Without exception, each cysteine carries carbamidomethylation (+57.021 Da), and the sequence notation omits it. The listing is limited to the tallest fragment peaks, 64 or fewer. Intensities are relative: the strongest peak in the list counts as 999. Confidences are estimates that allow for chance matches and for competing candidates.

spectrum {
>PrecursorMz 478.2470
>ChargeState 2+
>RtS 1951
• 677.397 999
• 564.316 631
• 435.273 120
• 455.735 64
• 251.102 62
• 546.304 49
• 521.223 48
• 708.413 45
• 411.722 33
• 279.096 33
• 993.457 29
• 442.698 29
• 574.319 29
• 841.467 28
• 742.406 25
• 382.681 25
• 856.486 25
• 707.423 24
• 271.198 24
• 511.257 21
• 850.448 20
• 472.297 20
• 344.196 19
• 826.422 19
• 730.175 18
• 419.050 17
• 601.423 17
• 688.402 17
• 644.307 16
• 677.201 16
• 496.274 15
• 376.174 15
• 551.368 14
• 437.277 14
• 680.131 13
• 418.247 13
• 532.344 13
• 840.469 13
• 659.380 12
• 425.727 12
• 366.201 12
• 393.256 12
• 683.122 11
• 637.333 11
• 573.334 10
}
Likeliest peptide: DYLEFIR
Reliability: 98%
Molecular formula: C45H66N10O13
Error: -1.7 ppm
Intensity explained: 74%
Observed mass: 954.479 Da
Peak labels: 677.397 = y5; 564.316 = y4; 435.273 = y3; 251.102 = a2; 546.304 = y4-H2O; 521.223 = b4; 411.722 = y6-H2O++; 279.096 = b2; 418.247 = y3-NH3; 840.469 = y6; 659.380 = y5-H2O

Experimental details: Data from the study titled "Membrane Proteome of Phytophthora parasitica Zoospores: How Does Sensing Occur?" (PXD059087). Sample species: Phytophthora nicotianae. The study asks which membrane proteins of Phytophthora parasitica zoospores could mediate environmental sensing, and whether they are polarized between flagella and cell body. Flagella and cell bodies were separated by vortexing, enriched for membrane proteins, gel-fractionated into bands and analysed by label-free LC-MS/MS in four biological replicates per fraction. Experimental condition: material: zoospore cell body membrane fraction; time: zoospore stage; medium: V8 liquid medium, then 2% water agar for 7 days, zoospores released in water; extract: membrane-enriched (Mem-PER), SDS-PAGE gel band in-gel tryptic digest. The protease here was trypsin. The measurements were made on timsTOF Pro.